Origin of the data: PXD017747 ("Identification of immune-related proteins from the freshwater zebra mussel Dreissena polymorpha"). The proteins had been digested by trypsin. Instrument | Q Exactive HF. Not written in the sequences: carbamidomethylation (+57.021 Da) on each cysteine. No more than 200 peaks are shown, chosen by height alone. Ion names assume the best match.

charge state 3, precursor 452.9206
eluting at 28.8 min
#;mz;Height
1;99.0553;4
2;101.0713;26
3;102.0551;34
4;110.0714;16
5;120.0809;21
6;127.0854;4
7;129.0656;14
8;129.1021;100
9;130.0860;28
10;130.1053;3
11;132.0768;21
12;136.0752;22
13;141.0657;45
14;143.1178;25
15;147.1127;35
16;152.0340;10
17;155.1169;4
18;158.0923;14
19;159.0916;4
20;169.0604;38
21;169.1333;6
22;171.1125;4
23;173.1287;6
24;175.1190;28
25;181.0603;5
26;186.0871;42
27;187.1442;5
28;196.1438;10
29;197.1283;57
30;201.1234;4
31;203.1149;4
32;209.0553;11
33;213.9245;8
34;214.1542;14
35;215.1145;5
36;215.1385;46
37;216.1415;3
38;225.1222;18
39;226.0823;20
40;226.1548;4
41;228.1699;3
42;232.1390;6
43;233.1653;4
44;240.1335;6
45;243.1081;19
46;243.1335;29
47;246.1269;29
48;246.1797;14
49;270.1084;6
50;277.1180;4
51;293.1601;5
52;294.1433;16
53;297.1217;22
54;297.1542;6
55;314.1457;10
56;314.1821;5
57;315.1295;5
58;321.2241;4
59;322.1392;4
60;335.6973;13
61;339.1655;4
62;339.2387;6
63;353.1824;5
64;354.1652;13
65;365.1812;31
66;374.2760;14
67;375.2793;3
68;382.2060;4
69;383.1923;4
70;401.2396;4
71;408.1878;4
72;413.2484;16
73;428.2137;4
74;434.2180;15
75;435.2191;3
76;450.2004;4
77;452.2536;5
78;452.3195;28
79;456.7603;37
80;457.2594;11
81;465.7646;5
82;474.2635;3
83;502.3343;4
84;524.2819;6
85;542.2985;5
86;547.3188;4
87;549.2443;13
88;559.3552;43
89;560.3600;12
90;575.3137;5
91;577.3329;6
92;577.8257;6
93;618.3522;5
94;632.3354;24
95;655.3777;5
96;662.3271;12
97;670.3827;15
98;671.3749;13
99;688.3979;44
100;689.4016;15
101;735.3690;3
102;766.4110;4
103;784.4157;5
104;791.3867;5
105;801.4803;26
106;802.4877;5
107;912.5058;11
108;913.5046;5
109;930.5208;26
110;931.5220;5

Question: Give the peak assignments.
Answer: y1 +K at 147.1127; y2 +V at 246.1797; y3 +K at 374.2760; y4 +Q at 502.3343; y5 +G at 559.3552; y6 +E at 688.3979; y7 +I at 801.4803; y8 +E at 930.5208; y8^2 at 465.7646; b2 +AN at 186.0871; b3 +Q at 314.1457; y1-H2O at 129.1021; y1-NH3 at 130.0860; y2-H2O at 228.1699; y6-H2O at 670.3827; y6-NH3 at 671.3749; y6-H2O^2 at 335.6973; y8-H2O at 912.5058; y8-H2O^2 at 456.7603; y10-H2O^2 at 577.3329; y10-NH3^2 at 577.8257; b2-NH3 at 169.0604; b3-NH3 at 297.1217; a2 at 158.0923; int GQK at 314.1821; int EGQ at 315.1295; int GQKV at 413.2484; int IEGQ at 428.2137; Imm-Q at 101.0713; Imm-E at 102.0551; y1-H2O iso1 at 130.1053; y3 iso1 at 375.2793; y8-H2O^2 iso1 at 457.2594; y5 iso1 at 560.3600; y6 iso1 at 689.4016; y7 iso1 at 802.4877; y8-H2O iso1 at 913.5046; y8 iso1 at 931.5220

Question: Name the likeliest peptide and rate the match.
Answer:
* ANQIEIEGQKVK: 99%